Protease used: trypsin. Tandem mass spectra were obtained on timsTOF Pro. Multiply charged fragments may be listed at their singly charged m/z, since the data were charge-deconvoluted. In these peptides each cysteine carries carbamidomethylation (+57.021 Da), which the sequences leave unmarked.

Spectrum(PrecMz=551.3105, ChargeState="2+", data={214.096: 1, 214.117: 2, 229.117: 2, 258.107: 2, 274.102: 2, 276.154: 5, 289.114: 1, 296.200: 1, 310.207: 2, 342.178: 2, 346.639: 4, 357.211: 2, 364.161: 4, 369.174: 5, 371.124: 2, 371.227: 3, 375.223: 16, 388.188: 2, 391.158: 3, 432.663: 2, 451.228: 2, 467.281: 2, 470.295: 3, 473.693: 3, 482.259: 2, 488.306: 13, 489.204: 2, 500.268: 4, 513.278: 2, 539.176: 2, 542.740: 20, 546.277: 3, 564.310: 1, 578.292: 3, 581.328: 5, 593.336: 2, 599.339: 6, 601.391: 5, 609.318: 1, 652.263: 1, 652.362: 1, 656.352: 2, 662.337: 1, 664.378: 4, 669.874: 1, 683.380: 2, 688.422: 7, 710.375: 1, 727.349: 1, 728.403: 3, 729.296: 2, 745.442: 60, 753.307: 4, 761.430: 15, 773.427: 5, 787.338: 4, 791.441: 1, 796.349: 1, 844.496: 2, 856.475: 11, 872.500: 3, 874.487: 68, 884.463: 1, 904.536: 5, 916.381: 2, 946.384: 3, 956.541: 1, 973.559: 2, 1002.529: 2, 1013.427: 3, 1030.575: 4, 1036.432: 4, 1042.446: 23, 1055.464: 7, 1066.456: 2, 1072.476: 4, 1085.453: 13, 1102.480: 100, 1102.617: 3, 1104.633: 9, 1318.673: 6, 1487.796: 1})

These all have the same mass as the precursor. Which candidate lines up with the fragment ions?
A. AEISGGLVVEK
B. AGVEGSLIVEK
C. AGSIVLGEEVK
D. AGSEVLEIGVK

B, which is AGVEGSLIVEK.

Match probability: 0.99
Fragment annotation: {"274.102": "internal-EGS", "276.154": "y2", "357.211": "y3-H2O", "371.227": "internal-GSLI", "375.223": "y3", "470.295": "y4-H2O", "488.306": "y4", "601.391": "y5", "688.422": "y6", "745.442": "y7", "856.475": "y8-H2O", "874.487": "y8", "973.559": "y9", "1030.575": "y10"}